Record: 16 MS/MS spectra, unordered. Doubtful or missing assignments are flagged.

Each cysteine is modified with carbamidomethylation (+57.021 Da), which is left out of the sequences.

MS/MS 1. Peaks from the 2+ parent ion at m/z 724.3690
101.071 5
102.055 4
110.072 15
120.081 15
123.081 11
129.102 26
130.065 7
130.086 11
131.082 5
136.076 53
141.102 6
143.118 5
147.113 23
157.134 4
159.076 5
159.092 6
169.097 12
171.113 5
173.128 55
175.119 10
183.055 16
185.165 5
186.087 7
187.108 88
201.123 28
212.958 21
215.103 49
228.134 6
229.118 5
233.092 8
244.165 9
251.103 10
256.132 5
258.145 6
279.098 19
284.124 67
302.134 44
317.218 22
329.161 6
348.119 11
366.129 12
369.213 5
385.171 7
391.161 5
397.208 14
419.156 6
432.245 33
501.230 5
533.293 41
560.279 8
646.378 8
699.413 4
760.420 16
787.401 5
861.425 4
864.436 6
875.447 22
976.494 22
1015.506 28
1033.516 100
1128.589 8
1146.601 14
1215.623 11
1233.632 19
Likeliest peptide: DVSLGTDNITN[Deamidated]GLK
Certainty: 99%
Assignments: 147.11 -> y1 +K, 317.22 -> y3 +GL, 432.25 -> y4 +N[Deamidated], 533.29 -> y5 +T, 646.38 -> y6 +I, 760.42 -> y7 +N, 875.45 -> y8 +D, 976.49 -> y9 +T, 1033.52 -> y10 +G, 1146.60 -> y11 +L, 1233.63 -> y12 +S, 215.10 -> b2 +DV, 302.13 -> b3 +S, 129.10 -> y1-H2O, 130.09 -> y1-NH3, 1015.51 -> y10-H2O, 1128.59 -> y11-H2O, 1215.62 -> y12-H2O, 284.12 -> b3-H2O, 397.21 -> b4-H2O, 187.11 -> a2, 131.08 -> int. GT-CO, 143.12 -> int. LG-CO, 159.08 -> int. GT, 171.11 -> int. LG, 173.13 -> int. SL-CO, 201.12 -> int. SL, 228.13 -> int. NI, 258.15 -> int. SLG

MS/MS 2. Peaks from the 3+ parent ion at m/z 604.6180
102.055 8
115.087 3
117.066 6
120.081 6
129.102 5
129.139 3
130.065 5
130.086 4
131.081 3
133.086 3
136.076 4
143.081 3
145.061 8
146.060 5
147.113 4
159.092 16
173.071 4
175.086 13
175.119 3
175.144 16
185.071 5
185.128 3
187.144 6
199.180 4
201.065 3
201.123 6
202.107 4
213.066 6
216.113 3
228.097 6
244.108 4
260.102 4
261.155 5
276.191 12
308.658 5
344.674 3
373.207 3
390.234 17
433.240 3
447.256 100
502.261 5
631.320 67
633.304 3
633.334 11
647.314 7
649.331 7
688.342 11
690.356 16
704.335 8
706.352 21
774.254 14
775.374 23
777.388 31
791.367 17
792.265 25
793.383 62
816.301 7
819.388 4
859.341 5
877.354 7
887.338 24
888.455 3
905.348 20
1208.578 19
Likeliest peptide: ASASGVWYVDAAELEDK at M+1
Certainty: 45%
Assignments: 147.11 -> y1 +K, 633.30 -> y5, 704.34 -> y6 +A, 775.37 -> y7 +A, 791.37 -> y14++, 129.10 -> y1-H2O, 130.09 -> y1-NH3, 131.08 -> a2, 102.06 -> Imm-E, 136.08 -> Imm-Y, 159.09 -> Imm-W

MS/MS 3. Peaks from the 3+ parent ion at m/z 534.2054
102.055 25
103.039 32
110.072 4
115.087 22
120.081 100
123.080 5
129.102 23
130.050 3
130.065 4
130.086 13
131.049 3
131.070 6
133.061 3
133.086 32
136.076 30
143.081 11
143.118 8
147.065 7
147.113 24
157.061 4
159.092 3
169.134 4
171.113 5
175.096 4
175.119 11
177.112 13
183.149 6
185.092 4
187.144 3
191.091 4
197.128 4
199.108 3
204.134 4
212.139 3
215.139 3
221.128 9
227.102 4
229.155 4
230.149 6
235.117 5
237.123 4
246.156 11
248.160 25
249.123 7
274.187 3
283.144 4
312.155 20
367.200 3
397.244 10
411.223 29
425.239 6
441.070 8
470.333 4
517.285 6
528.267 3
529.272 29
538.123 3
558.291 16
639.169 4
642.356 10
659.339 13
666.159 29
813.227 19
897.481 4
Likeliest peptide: AAEDPEFETFYTK and an iron(III) ion in place of three protons (+52.911 Da), position not fixed by the fragments
Certainty: 90%
Assignments: 147.11 -> y1 +K, 248.16 -> y2 +T, 411.22 -> y3 +Y, 558.29 -> y4 +F, 659.34 -> y5 +T, 143.08 -> b2 +AA, 666.16 -> b6, 813.23 -> b7 +F, 129.10 -> y1-H2O, 130.09 -> y1-NH3, 230.15 -> y2-H2O, 115.09 -> a2, 199.11 -> int. PE-CO, 221.13 -> int. TF-CO, 227.10 -> int. PE, 249.12 -> int. TF, 102.06 -> Imm-E, 120.08 -> Imm-F, 136.08 -> Imm-Y

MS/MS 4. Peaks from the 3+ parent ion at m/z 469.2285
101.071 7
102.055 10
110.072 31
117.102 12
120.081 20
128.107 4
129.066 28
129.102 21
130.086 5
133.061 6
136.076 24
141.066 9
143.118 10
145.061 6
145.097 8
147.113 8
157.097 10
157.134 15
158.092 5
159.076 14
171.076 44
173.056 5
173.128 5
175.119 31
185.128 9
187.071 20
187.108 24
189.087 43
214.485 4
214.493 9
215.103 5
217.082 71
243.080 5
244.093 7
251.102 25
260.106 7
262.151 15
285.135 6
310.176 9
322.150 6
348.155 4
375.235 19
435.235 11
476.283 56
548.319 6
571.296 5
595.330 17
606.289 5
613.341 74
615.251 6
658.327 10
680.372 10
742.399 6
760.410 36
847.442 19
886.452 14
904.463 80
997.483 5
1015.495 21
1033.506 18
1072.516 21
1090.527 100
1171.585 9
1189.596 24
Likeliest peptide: TDVGEGSFHTISR
Certainty: 75%
Assignments: 175.12 -> y1 +R, 262.15 -> y2 +S, 375.24 -> y3 +I, 476.28 -> y4 +T, 613.34 -> y5 +H, 760.41 -> y6 +F, 847.44 -> y7 +S, 904.46 -> y8 +G, 1033.51 -> y9 +E, 1090.53 -> y10 +G, 1189.60 -> y11 +V, 217.08 -> b2 +TD, 158.09 -> y1-NH3, 595.33 -> y5-H2O, 742.40 -> y6-H2O, 886.45 -> y8-H2O, 1015.50 -> y9-H2O, 1072.52 -> y10-H2O, 1171.59 -> y11-H2O, 189.09 -> a2, 129.10 -> int. VG-CO, 145.06 -> int. GS, 157.10 -> int. VG, 159.08 -> int. GE-CO, 187.07 -> int. GE, 187.11 -> int. DV-CO, 215.10 -> int. DV, 244.09 -> int. GEG, 285.14 -> int. FH, 102.06 -> Imm-E, 110.07 -> Imm-H, 120.08 -> Imm-F

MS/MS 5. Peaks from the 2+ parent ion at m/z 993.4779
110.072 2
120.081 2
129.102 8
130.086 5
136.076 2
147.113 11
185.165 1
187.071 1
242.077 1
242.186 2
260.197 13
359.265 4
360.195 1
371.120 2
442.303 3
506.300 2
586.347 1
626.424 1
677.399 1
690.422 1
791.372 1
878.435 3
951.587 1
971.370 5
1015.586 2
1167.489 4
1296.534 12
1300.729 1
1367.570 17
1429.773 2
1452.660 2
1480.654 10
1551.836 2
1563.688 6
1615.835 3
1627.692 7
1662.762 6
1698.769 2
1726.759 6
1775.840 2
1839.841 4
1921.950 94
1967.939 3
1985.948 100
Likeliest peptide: SN[Ammonia-loss]GEGEEERPVEALM[Oxidation]VLK
Certainty: 70%
Assignments: 147.11 -> y1 +K, 260.20 -> y2 +L, 359.27 -> y3 +V, 506.30 -> y4 +M[Oxidation], 690.42 -> y6 +AL, 1015.59 -> y9 +PVE, 586.35 -> y10++ +R, 1300.73 -> y11 +E, 1429.77 -> y12 +E, 1615.84 -> y14 +GE, 242.08 -> b3 +SN[Ammonia-loss]G, 371.12 -> b4 +E, 971.37 -> b9, 1167.49 -> b11 +PV, 1296.53 -> b12 +E, 1367.57 -> b13 +A, 1480.65 -> b14 +L, 1627.69 -> b15 +M[Oxidation], 1726.76 -> b16 +V, 1839.84 -> b17 +L, 129.10 -> y1-H2O, 130.09 -> y1-NH3, 242.19 -> y2-H2O, 442.30 -> y4-CH4SO, 626.42 -> y6-CH4SO, 951.59 -> y9-CH4SO, 1551.84 -> y14-CH4SO, 1563.69 -> b15-CH4SO, 1662.76 -> b16-CH4SO, 1775.84 -> b17-CH4SO, 1452.66 -> a14, 1698.77 -> a16, 1985.95 -> prec, 360.20 -> int. LM[Oxidation]V

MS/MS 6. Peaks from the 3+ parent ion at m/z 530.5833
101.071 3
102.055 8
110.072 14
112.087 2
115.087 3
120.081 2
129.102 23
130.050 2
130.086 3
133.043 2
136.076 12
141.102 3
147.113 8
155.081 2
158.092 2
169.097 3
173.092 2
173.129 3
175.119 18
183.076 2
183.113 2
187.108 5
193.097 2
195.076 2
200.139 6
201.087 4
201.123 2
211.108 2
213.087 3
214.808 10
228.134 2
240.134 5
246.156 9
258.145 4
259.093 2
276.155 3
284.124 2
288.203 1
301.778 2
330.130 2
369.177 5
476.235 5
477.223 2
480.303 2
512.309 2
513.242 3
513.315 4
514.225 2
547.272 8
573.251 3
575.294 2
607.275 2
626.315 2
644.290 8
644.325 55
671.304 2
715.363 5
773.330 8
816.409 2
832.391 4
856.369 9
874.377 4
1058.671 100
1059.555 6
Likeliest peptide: KEGEEAETAPAAEEK at M+1
Certainty: 99%
Assignments: 147.11 -> y1 +K, 276.16 -> y2 +E, 476.24 -> y4 +AE, 547.27 -> y5 +A, 644.33 -> y6 +P, 715.36 -> y7 +A, 816.41 -> y8 +T, 258.15 -> b2 +KE, 573.25 -> b5 +GEE, 644.29 -> b6 +A, 773.33 -> b7 +E, 874.38 -> b8 +T, 129.10 -> y1-H2O, 130.09 -> y1-NH3, 626.32 -> y6-H2O, 240.13 -> b2-H2O, 856.37 -> b8-H2O, 330.13 -> int. EEA, 369.18 -> int. PAAE, 102.06 -> Imm-E

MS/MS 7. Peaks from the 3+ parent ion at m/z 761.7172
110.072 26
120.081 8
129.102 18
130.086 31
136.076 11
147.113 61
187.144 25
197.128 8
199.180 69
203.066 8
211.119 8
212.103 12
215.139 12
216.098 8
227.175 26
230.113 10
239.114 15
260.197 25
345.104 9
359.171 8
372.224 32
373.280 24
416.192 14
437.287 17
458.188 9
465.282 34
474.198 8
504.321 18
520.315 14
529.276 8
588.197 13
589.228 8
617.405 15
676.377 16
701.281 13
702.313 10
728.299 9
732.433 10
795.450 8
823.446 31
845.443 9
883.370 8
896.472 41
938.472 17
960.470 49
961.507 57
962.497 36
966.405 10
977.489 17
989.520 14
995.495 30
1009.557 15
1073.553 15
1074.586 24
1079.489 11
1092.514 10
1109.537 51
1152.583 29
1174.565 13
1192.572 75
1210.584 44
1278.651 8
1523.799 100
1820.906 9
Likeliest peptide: not identified

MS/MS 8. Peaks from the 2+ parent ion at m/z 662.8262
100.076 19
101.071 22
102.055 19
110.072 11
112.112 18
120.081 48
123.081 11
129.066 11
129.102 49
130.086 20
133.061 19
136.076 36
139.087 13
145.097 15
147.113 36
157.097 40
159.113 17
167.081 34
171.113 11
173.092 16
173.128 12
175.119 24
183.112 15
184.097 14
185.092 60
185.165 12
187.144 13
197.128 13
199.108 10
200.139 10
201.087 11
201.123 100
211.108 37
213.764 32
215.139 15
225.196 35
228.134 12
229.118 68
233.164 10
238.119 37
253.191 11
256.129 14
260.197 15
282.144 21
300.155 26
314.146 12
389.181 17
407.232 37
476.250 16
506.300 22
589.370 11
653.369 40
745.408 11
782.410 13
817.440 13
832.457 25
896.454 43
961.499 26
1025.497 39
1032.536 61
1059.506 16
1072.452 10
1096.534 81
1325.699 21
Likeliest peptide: [Delta:H(2)C(2)]-TTAENEFVM[Oxidation]LK
Certainty: 80%
Assignments: 147.11 -> y1 +K, 260.20 -> y2 +L, 407.23 -> y3 +M[Oxidation], 506.30 -> y4 +V, 653.37 -> y5 +F, 782.41 -> y6 +E, 896.45 -> y7 +N, 1025.50 -> y8 +E, 1096.53 -> y9 +A, 229.12 -> b2 +[Delta:H(2)C(2)]-TT, 300.16 -> b3 +A, 129.10 -> y1-H2O, 130.09 -> y1-NH3, 589.37 -> y5-CH4SO, 832.46 -> y7-CH4SO, 961.50 -> y8-CH4SO, 1032.54 -> y9-CH4SO, 211.11 -> b2-H2O, 282.14 -> b3-H2O, 100.08 -> a1, 201.12 -> a2, 145.10 -> int. TA-CO, 173.09 -> int. TA, 201.09 -> int. AE, 102.06 -> Imm-E, 120.08 -> Imm-F

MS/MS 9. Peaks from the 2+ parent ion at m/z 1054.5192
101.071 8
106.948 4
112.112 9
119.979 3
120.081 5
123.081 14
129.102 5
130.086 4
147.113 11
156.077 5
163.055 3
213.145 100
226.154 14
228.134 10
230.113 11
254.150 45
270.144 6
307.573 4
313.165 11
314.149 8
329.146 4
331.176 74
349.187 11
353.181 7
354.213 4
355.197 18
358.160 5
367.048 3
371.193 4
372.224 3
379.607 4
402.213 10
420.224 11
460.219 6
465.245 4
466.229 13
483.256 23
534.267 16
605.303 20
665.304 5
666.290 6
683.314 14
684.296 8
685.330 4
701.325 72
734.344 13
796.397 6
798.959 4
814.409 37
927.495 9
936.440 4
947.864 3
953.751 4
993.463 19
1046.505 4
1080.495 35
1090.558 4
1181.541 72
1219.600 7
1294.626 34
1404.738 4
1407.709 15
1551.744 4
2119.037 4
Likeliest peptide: [Delta:H(2)C(2)]-NLVSWTSIISGYAM[Oxidation]HGMAK
Certainty: 30%
Assignments: 147.11 -> y1 +K, 349.19 -> y3 +MA, 1181.54 -> y11, 1294.63 -> y12 +I, 254.15 -> b2 +[Delta:H(2)C(2)]-NL, 814.41 -> b7, 927.50 -> b8 +I, 129.10 -> y1-H2O, 130.09 -> y1-NH3, 796.40 -> b7-H2O, 226.15 -> a2

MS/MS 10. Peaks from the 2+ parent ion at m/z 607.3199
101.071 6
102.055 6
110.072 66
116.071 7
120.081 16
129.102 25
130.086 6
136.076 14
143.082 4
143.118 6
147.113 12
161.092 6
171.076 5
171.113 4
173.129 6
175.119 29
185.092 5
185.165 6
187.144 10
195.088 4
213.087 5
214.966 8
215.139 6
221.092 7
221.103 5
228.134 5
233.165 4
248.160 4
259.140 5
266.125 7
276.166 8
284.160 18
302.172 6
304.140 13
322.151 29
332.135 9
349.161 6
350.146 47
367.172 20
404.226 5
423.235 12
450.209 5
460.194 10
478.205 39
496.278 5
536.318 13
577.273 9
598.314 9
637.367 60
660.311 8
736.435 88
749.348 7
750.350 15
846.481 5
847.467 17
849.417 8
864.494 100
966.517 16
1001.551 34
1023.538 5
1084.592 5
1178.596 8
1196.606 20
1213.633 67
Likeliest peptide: [Delta:H(2)C(2)]-EGHQVTLFTR
Certainty: 85%
Assignments: 175.12 -> y1 +R, 276.17 -> y2 +T, 423.24 -> y3 +F, 536.32 -> y4 +L, 637.37 -> y5 +T, 736.44 -> y6 +V, 864.49 -> y7 +Q, 1001.55 -> y8 +H, 213.09 -> b2 +[Delta:H(2)C(2)]-EG, 350.15 -> b3 +H, 478.21 -> b4 +Q, 577.27 -> b5 +V, 259.14 -> y2-NH3, 846.48 -> y7-H2O, 847.47 -> y7-NH3, 332.14 -> b3-H2O, 460.19 -> b4-H2O, 660.31 -> b6-H2O, 185.09 -> a2, 322.15 -> a3, 450.21 -> a4, 598.31 -> prec-H2O++, 1213.63 -> prec, 187.14 -> int. TL-CO, 195.09 -> int. GH, 215.14 -> int. TL, 228.13 -> int. QV, 266.13 -> int. HQ, 101.07 -> Imm-Q, 102.06 -> Imm-E, 110.07 -> Imm-H, 120.08 -> Imm-F

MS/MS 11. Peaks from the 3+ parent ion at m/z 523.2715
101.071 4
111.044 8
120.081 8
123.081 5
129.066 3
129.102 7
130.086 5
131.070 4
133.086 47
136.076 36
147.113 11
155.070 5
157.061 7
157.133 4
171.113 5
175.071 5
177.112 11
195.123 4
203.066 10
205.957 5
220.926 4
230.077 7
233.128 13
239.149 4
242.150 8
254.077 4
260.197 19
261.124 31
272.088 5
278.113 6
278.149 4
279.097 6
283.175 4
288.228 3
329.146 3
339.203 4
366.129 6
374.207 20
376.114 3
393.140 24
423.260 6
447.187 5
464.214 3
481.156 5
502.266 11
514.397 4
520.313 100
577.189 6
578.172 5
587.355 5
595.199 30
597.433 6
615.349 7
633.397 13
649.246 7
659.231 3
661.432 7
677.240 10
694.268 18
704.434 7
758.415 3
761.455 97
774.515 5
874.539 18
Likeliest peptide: SDYN[Deamidated]NVIGALPYLK
Certainty: 95%
Could also be: SDYNN[Deamidated]VIGALPYLK [5%]
Assignments (first sequence): 147.11 -> y1 +K, 260.20 -> y2 +L, 423.26 -> y3 +Y, 520.31 -> y4 +P, 633.40 -> y5 +L, 704.43 -> y6 +A, 761.46 -> y7 +G, 874.54 -> y8 +I, 203.07 -> b2 +SD, 366.13 -> b3 +Y, 481.16 -> b4 +N[Deamidated], 595.20 -> b5 +N, 694.27 -> b6 +V, 129.10 -> y1-H2O, 130.09 -> y1-NH3, 577.19 -> b5-H2O, 578.17 -> b5-NH3, 677.24 -> b6-NH3, 175.07 -> a2, 101.07 -> int. GA-CO, 129.07 -> int. GA, 171.11 -> int. IG, 230.08 -> int. N[Deamidated]N, 233.13 -> int. PY-CO, 242.15 -> int. IGA, 261.12 -> int. PY, 279.10 -> int. DY, 329.15 -> int. N[Deamidated]NV, 339.20 -> int. GALP, 374.21 -> int. LPY, 393.14 -> int. YN[Deamidated]N, 136.08 -> Imm-Y

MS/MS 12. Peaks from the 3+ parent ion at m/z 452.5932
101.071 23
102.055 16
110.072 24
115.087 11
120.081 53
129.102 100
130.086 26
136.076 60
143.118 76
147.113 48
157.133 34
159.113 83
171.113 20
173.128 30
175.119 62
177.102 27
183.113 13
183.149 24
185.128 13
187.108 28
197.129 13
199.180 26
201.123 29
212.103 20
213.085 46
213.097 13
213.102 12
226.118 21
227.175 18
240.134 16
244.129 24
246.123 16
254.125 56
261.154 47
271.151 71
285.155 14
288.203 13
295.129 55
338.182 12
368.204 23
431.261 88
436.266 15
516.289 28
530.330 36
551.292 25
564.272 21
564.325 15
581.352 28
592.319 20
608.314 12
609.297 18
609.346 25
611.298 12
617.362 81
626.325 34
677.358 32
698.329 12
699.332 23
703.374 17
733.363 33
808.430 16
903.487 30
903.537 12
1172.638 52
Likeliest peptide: KQPNTGLSVGLNK
Certainty: 99%
Assignments: 147.11 -> y1 +K, 261.15 -> y2 +N, 431.26 -> y4 +GL, 530.33 -> y5 +V, 617.36 -> y6 +S, 285.16 -> b5++, 626.33 -> b6 +G, 129.10 -> y1-H2O, 130.09 -> y1-NH3, 244.13 -> y2-NH3, 240.13 -> b2-NH3, 120.08 -> b2-H2O++, 226.12 -> b4-NH3++, 551.29 -> b5-H2O, 608.31 -> b6-H2O, 609.30 -> b6-NH3, 808.43 -> b8-H2O, 101.07 -> Imm-Q

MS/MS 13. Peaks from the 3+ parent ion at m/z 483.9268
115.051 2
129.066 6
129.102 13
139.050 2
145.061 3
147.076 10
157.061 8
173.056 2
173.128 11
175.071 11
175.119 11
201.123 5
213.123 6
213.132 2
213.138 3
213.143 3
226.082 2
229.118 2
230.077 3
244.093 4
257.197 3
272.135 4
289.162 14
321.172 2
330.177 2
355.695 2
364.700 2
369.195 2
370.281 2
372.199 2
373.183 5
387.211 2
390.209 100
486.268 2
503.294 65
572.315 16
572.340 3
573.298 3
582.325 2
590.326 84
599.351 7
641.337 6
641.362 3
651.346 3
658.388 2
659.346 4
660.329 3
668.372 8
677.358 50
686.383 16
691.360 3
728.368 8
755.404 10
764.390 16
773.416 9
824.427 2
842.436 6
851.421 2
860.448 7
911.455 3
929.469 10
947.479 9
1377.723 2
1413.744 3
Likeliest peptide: KKLDGGSSSSLTNR
Certainty: 75%
Assignments: 175.12 -> y1 +R, 289.16 -> y2 +N, 390.21 -> y3 +T, 503.29 -> y4 +L, 590.33 -> y5 +S, 677.36 -> y6 +S, 764.39 -> y7 +S, 851.42 -> y8 +S, 257.20 -> b2 +KK, 129.10 -> b2++, 370.28 -> b3 +L, 599.35 -> b6 +DGG, 686.38 -> b7 +S, 773.42 -> b8 +S, 387.21 -> b8++, 860.45 -> b9 +S, 947.48 -> b10 +S, 272.14 -> y2-NH3, 372.20 -> y3-H2O, 373.18 -> y3-NH3, 486.27 -> y4-NH3, 572.32 -> y5-H2O, 573.30 -> y5-NH3, 659.35 -> y6-H2O, 660.33 -> y6-NH3, 330.18 -> y6-H2O++, 582.33 -> b6-NH3, 668.37 -> b7-H2O, 755.40 -> b8-H2O, 842.44 -> b9-H2O, 929.47 -> b10-H2O, 658.39 -> a7, 115.05 -> int. GG, 145.06 -> int. GS, 147.08 -> int. SS-CO, 157.06 -> int. SS-H2O, 173.06 -> int. DG, 173.13 -> int. SL-CO, 175.07 -> int. SS, 201.12 -> int. SL, 229.12 -> int. LD, 230.08 -> int. DGG

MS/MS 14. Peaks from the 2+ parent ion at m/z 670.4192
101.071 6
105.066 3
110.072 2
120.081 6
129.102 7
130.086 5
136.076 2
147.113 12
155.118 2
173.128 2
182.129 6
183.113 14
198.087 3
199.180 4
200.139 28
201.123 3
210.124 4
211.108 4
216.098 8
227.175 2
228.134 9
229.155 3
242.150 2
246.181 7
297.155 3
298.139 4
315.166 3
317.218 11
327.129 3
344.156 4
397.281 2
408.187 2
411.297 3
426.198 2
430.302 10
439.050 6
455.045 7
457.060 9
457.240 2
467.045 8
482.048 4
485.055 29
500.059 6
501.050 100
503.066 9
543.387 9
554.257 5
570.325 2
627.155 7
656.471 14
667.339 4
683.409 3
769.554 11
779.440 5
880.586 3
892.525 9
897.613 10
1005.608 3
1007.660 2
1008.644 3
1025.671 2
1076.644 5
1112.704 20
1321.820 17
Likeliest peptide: QVSQQILLLAVK
Certainty: 75%
Assignments: 147.11 -> y1 +K, 246.18 -> y2 +V, 317.22 -> y3 +A, 430.30 -> y4 +L, 543.39 -> y5 +L, 656.47 -> y6 +L, 769.55 -> y7 +I, 897.61 -> y8 +Q, 1025.67 -> y9 +Q, 1112.70 -> y10 +S, 228.13 -> b2 +QV, 315.17 -> b3 +S, 129.10 -> y1-H2O, 130.09 -> y1-NH3, 229.16 -> y2-NH3, 880.59 -> y8-NH3, 1008.64 -> y9-NH3, 210.12 -> b2-H2O, 211.11 -> b2-NH3, 297.16 -> b3-H2O, 298.14 -> b3-NH3, 426.20 -> b4-NH3, 554.26 -> b5-NH3, 667.34 -> b6-NH3, 779.44 -> b7-H2O, 892.53 -> b8-H2O, 1005.61 -> b9-H2O, 1076.64 -> b10-H2O, 101.07 -> a1, 200.14 -> a2, 198.09 -> int. SQ-H2O, 199.18 -> int. IL-CO, 216.10 -> int. SQ, 227.18 -> int. IL, 242.15 -> int. QI, 344.16 -> int. SQQ, 397.28 -> int. LLAV, 411.30 -> int. LLLA, 457.24 -> int. SQQI

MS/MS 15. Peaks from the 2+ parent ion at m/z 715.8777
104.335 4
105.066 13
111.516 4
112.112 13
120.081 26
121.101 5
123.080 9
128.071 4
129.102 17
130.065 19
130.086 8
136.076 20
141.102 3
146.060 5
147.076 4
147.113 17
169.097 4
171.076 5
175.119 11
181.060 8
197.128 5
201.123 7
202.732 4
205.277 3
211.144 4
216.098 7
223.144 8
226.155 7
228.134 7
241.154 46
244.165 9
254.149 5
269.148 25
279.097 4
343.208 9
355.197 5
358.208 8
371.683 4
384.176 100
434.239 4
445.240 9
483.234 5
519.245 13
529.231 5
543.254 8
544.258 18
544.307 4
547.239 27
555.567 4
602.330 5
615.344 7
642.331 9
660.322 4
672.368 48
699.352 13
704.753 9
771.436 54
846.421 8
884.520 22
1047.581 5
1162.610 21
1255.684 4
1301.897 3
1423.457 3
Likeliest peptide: [Delta:H(2)C(2)]-ELDYLVGAVSNPK
Certainty: 90%
Assignments: 147.11 -> y1 +K, 244.17 -> y2 +P, 358.21 -> y3 +N, 445.24 -> y4 +S, 544.31 -> y5 +V, 615.34 -> y6 +A, 672.37 -> y7 +G, 771.44 -> y8 +V, 884.52 -> y9 +L, 1047.58 -> y10 +Y, 1162.61 -> y11 +D, 269.15 -> b2 +[Delta:H(2)C(2)]-EL, 384.18 -> b3 +D, 547.24 -> b4 +Y, 660.32 -> b5 +L, 129.10 -> y1-H2O, 130.09 -> y1-NH3, 226.16 -> y2-H2O, 529.23 -> b4-H2O, 128.07 -> a1, 241.15 -> a2, 519.25 -> a4, 228.13 -> int. VGA, 279.10 -> int. DY, 136.08 -> Imm-Y

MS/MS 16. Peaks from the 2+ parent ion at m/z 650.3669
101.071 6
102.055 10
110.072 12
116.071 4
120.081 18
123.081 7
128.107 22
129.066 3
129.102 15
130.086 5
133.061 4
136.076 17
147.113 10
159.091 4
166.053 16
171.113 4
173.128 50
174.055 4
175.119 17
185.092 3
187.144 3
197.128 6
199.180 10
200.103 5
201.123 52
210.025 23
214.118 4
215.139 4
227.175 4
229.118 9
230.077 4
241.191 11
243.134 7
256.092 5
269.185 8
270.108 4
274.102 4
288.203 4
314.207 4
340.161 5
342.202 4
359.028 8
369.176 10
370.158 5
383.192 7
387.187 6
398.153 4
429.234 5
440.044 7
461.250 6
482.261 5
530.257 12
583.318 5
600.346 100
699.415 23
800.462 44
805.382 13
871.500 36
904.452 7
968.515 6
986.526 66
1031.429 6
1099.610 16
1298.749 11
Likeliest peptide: SLIDATVPQSIR
Certainty: 99%
Assignments: 175.12 -> y1 +R, 288.20 -> y2 +I, 600.35 -> y5 +PQS, 699.42 -> y6 +V, 800.46 -> y7 +T, 871.50 -> y8 +A, 986.53 -> y9 +D, 1099.61 -> y10 +I, 201.12 -> b2 +SL, 314.21 -> b3 +I, 429.23 -> b4 +D, 968.52 -> y9-H2O, 482.26 -> b5-H2O, 173.13 -> a2, 197.13 -> int. VP, 199.18 -> int. LI-CO, 227.18 -> int. LI, 229.12 -> int. ID, 342.20 -> int. LID, 387.19 -> int. DATV, 101.07 -> Imm-Q

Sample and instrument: Taxon: Nicotiana benthamiana. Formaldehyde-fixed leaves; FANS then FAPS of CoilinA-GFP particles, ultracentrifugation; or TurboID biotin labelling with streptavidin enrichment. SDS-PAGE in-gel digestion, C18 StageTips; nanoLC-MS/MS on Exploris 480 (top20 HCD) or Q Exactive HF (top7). Peptides were produced with trypsin as the protease. Fragment m/z values are singly charged equivalents where a charge could be assigned, and as recorded otherwise.